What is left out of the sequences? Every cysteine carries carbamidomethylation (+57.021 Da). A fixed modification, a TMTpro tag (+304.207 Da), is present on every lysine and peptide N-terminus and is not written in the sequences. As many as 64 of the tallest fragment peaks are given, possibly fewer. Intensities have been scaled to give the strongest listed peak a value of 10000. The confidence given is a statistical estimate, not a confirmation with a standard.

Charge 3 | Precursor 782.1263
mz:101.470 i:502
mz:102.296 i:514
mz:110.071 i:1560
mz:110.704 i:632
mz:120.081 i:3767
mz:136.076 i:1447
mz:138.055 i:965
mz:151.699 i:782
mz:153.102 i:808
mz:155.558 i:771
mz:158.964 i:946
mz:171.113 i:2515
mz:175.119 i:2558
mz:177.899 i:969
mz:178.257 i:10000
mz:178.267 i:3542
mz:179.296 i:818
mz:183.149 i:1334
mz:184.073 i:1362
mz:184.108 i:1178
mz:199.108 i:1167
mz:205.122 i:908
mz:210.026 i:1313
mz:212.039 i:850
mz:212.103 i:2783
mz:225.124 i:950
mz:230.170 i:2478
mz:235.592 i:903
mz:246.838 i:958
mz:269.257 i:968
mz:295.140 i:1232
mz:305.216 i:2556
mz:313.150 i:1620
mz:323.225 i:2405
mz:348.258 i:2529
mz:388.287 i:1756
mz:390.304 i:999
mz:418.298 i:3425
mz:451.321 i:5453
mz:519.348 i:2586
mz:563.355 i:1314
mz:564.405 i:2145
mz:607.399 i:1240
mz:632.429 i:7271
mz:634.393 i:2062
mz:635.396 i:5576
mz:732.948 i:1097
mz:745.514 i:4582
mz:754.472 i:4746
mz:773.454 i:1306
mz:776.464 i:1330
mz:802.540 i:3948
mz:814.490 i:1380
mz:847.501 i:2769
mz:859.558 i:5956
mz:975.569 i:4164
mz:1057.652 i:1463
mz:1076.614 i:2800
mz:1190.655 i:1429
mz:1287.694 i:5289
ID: LTLLGGPTPNTGAALEFVLR
Confidence: confident, 99%
Modified residues: only the fixed ones; Formula: C101[13C]7H179N25[15N]2O30; Monoisotopic mass: 2343.3487 Da; Protein's organism: Mus musculus; Measured neutral mass: 2343.357 Da; Residues the ladder does not order: P7-T8, G12-A13, L15-L19
Fragment annotation: 120.081 imm(F); 175.119 y1; 212.103 internal GGP; 295.140 internal TPN-H2O; 305.216 cleaved tag; 313.150 internal TPN; 390.304 a1; 418.298 b1; 519.348 b2; 632.429 b3; 745.514 b4; 776.464 y6; 802.540 b5; 847.501 y7; 859.558 b6; 975.569 y9; 1057.652 b8; 1076.614 y10; 1190.655 y11; 1287.694 y12

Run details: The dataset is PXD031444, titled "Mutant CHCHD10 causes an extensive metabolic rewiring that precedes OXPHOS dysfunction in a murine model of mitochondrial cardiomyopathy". Biological source: Mus musculus. The sample: material: heart. The digest was prepared with trypsin. Tandem mass spectra were obtained on Orbitrap Fusion Lumos by means of HCD fragmentation.